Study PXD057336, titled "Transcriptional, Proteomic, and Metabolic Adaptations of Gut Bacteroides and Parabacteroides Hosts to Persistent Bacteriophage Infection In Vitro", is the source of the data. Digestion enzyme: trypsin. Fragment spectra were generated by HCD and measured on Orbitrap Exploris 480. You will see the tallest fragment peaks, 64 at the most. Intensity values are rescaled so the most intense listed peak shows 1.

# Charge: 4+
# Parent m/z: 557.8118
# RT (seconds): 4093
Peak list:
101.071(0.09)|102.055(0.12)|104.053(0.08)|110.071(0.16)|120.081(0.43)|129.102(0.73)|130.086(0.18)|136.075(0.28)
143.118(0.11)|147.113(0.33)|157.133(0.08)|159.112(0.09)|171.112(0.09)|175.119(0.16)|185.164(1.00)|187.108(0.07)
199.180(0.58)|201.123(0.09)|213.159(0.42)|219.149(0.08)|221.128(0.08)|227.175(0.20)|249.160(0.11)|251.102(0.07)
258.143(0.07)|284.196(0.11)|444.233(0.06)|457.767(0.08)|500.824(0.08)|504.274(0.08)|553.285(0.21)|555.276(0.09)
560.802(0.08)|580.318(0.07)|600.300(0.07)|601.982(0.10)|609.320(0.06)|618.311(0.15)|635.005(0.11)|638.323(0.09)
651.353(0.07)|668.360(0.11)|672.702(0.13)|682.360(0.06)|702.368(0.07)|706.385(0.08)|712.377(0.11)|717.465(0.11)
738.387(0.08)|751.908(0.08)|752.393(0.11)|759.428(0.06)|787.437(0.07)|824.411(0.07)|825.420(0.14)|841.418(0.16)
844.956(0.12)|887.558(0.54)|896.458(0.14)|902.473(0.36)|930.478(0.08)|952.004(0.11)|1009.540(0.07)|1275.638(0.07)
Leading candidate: LVLVDSVVKHELASSAYNKR [90%]
Modified residues: none
Molecular formula: C99H166N28O30
Monoisotopic mass: 2227.2325 Da
Error: -6.4 ppm
Explained intensity: 39%
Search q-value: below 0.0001
Assigned peaks: immonium E = 102.055, immonium H = 110.071, immonium Y = 136.075, y1 = 175.119, a2 = 185.164, b2 = 213.159, y4 = 580.318, y16³⁺ = 601.982, y17³⁺ = 635.005, y11²⁺ = 638.323, y5 = 651.353, y18³⁺ = 672.702, y12²⁺ = 702.368, y6 = 738.387, y13²⁺ = 751.908, y7 = 825.420, y15²⁺ = 844.956, y8 = 896.458, y16²⁺ = 902.473, y17²⁺ = 952.004, y9 = 1009.540, y11 = 1275.638